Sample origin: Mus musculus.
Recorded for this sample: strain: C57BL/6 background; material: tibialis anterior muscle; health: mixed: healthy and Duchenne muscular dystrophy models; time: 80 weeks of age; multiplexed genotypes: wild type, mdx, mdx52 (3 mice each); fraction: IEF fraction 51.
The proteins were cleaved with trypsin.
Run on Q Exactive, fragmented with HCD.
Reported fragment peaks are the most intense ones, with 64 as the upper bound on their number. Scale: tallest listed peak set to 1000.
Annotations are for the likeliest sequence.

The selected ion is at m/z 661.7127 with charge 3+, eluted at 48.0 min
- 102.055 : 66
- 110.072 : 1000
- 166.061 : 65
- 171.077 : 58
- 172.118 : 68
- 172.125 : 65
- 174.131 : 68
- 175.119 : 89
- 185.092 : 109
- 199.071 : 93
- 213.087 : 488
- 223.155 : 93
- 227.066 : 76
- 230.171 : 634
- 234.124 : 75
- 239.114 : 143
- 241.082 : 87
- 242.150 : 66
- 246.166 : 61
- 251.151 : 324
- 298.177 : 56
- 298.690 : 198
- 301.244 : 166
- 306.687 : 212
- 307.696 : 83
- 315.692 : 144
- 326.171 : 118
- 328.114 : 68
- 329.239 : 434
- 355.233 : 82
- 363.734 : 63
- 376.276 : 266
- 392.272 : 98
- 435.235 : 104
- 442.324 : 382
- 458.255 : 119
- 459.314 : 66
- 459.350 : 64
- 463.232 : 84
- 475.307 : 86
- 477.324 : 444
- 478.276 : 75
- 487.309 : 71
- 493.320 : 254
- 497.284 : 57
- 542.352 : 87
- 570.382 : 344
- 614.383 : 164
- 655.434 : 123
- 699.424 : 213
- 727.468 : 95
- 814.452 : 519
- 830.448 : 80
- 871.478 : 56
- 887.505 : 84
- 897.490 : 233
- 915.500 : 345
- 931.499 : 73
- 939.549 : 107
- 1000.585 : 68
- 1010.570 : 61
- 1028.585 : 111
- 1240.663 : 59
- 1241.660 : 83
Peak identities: 102.055 = imm(E); 110.072 = imm(H); 223.155 = int LH-CO; 230.171 = cleaved tag; 239.114 = int HT; 242.150 = int LQ; 251.151 = int LH; 298.690 = y3-H2O(2+); 301.244 = a1; 307.696 = y3(2+); 329.239 = b1; 355.233 = y4-H2O(2+); 376.276 = y1; 442.324 = b2; 459.314 = y2-H2O; 477.324 = y2; 478.276 = y6(2+); 570.382 = b3; 614.383 = y3; 699.424 = b4; 727.468 = y4; 814.452 = b5; 887.505 = a6; 897.490 = b6-H2O; 915.500 = b6; 1000.585 = a7; 1010.570 = b7-H2O; 1028.585 = b7
Suggested sequence: [+229.1629]-VLQEDTLP[+15.9949]DLHTK[+229.1629], 75% / something else, 25%